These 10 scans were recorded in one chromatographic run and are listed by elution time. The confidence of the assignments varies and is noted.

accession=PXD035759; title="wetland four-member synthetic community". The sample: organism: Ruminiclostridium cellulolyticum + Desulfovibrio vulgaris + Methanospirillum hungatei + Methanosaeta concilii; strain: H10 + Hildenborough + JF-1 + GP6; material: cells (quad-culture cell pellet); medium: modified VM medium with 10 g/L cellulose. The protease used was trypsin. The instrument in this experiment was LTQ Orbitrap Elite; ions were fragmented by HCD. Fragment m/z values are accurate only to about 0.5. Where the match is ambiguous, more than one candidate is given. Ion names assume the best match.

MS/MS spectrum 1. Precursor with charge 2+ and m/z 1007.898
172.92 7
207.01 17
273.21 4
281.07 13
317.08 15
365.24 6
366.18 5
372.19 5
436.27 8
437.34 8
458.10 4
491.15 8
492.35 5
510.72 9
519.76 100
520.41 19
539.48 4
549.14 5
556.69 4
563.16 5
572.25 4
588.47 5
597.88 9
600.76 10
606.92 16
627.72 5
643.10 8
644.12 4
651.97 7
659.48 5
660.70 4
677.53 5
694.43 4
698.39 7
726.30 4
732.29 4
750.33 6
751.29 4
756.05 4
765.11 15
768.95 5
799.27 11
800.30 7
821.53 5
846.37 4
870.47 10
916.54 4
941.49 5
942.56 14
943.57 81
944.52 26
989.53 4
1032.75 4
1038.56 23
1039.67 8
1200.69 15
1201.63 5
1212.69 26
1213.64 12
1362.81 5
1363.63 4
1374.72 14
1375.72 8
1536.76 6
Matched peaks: -
Call: none found
Observed mass: 2013.781 Da

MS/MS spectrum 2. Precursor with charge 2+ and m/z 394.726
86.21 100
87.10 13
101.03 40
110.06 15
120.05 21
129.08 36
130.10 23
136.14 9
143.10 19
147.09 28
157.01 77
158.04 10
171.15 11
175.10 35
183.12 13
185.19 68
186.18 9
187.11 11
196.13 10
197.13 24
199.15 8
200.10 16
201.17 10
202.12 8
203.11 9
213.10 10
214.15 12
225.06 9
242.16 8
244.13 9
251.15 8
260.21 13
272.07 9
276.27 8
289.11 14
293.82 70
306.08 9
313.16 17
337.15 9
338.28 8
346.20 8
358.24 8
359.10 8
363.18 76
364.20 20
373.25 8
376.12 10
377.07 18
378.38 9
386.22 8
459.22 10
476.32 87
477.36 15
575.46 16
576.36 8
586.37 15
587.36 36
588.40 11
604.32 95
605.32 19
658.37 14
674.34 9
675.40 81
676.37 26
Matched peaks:
  157.01 a(2) or y(1)-H2O
  175.10 y(1)
  185.19 b(2)
  242.16 b(5)^2
  289.11 y(2)-NH3
  306.08 y(2)
  313.16 b(3)
  346.20 y(3)-NH3
  363.18 y(3)
  364.20 y(3)+i
  459.22 y(4)-NH3
  476.32 y(4)
  477.36 y(4)+i
  604.32 y(5)
  605.32 y(5)+i
  658.37 y(6)-NH3
  675.40 y(6)
  676.37 y(6)+i
Call: LAQLGMR (95%)
Calculated mass: 787.4374 Da; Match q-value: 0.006; Observed mass: 787.437 Da; Order not fixed by the main ion series: none

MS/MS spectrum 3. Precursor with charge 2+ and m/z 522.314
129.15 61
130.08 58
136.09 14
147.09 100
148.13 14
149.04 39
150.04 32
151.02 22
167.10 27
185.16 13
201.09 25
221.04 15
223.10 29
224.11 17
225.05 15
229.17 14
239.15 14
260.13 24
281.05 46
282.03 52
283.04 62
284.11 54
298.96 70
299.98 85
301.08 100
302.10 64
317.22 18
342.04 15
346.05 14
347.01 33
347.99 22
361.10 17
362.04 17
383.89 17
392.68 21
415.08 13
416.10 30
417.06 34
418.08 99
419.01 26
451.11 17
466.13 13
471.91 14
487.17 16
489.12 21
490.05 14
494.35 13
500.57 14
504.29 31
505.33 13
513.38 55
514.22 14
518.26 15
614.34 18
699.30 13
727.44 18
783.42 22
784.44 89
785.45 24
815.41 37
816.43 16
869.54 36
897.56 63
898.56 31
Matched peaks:
  129.15 y(1)-H2O
  147.09 y(1)
  260.13 y(2)
  301.08 b(3)
  317.22 y(3)
  416.10 y(8)^2
  513.38 prec-H2O^2
  727.44 b(7)
  784.44 b(8)
  785.45 b(8)+i
  897.56 b(9)
  898.56 b(9)+i
Call: GRSALLEGLK (75%); else VKRIDGDIK (5%)
More than one sequence is compatible with the scan.
Observed mass: 1042.613 Da

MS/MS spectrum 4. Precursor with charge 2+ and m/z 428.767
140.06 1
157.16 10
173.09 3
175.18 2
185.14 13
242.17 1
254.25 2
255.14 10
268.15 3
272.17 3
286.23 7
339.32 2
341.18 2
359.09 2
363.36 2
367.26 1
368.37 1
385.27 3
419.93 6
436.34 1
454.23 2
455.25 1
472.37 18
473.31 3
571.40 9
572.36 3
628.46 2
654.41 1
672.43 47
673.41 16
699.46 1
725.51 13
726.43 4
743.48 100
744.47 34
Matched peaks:
  157.16 y(1)-H2O
  175.18 y(1)
  255.14 y(2)-NH3
  272.17 y(2)
  363.36 y(6)-H2O^2
  385.27 y(3)
  419.93 prec-H2O^2
  454.23 b(4)-H2O
  472.37 b(4)
  473.31 b(4)+i
  725.51 y(6)-H2O
  743.48 y(6)
  744.47 y(6)+i
Call: IKETLPR (85%)
Calculated mass: 855.5178 Da; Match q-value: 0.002; Observed mass: 855.519 Da; Order not fixed by the main ion series: K2-T4

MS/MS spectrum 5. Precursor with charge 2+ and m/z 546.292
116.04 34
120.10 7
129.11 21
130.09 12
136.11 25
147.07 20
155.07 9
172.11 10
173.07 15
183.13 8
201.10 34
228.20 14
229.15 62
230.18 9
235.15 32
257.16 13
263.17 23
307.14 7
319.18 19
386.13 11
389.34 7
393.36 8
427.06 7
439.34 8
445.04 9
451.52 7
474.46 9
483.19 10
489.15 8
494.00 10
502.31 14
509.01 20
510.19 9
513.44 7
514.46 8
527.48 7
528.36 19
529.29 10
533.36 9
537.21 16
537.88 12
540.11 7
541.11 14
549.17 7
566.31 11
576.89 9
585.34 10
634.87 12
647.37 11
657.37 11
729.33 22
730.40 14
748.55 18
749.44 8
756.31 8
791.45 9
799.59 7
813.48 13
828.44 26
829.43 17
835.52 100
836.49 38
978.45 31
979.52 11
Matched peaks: -
Call: unassigned
Observed mass: 1090.569 Da

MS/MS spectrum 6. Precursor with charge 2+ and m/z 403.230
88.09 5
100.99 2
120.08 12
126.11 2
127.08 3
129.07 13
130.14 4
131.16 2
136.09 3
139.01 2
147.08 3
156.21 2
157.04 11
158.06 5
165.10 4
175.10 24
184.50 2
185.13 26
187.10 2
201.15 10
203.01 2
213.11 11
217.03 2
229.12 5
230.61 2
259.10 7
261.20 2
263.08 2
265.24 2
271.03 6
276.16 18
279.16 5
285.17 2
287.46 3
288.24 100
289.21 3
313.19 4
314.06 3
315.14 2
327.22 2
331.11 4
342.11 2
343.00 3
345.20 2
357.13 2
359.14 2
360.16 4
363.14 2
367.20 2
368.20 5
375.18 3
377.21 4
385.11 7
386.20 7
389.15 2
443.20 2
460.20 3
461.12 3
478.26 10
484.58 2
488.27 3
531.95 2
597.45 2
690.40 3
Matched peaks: -
Call: no confident match
Observed mass: 804.445 Da

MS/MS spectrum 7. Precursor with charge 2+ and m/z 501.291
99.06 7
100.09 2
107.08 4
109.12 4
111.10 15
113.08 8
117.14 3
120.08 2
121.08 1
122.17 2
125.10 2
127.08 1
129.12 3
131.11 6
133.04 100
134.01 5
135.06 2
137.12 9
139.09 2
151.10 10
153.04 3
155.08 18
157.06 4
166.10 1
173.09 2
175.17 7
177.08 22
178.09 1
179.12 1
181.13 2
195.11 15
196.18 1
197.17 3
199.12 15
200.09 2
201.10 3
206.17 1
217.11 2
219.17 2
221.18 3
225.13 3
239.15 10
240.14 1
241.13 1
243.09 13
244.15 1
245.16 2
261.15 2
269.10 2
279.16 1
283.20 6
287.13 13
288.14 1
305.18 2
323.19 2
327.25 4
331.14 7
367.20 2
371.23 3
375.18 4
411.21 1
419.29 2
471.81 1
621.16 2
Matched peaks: -
Call: no reliable match
Observed mass: 1000.567 Da

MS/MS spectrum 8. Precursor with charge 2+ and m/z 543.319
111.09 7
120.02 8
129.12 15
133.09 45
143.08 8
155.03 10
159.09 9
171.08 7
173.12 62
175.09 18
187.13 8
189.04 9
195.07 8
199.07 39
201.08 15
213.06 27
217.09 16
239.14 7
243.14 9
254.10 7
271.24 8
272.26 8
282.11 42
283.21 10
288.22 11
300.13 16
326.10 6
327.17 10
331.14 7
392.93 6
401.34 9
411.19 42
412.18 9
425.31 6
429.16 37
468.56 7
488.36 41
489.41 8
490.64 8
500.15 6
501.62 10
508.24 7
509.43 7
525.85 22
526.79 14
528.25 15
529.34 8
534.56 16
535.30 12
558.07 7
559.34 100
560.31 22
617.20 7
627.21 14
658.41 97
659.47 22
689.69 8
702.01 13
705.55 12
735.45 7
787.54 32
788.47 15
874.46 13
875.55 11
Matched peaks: -
Call: no peptide assigned
Observed mass: 1084.623 Da

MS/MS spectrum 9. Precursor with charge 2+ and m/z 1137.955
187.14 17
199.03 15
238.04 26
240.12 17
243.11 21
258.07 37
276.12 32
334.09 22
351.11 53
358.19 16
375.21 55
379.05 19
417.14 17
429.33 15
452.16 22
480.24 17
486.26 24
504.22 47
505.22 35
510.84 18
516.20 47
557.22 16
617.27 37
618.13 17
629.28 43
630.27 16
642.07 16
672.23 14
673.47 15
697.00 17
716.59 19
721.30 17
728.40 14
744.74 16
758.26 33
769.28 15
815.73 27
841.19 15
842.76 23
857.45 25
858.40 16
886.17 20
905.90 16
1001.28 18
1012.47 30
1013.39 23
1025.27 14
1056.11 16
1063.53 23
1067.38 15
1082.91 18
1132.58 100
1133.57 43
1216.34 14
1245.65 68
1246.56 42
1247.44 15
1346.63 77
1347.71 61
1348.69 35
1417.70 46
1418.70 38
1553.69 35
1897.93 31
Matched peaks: -
Call: none found
Observed mass: 2273.895 Da

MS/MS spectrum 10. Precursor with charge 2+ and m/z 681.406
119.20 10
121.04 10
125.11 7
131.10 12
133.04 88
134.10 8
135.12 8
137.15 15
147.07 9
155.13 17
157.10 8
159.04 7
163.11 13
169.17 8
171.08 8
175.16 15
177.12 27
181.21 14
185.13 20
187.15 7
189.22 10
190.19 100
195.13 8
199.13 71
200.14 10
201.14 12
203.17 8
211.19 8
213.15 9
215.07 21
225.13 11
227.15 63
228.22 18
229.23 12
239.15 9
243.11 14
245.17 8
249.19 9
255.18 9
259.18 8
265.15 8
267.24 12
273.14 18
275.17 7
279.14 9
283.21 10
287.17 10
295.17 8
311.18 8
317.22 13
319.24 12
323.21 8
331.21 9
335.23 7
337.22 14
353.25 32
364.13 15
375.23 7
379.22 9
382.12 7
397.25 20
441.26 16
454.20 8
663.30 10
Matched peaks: -
Call: no confident match
Observed mass: 1360.797 Da